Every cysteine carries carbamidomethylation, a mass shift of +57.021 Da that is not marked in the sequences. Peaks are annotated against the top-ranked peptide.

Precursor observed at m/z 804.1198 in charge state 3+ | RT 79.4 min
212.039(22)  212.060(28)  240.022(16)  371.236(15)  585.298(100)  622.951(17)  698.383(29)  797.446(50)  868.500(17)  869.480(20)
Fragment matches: 585.298 -> y5, 698.383 -> y6, 797.446 -> y7, 868.500 -> y8
Sequence: RKGPGPLPATEPIDIAVLPPSER, probability 60%; other, probability 40%
Measured neutral mass: 2409.338 Da

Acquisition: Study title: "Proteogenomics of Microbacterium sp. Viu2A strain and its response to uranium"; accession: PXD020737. The sample was sourced from Microbacterium sp. Proteins were digested with trypsin. What were the spectra measured on? Q Exactive HF.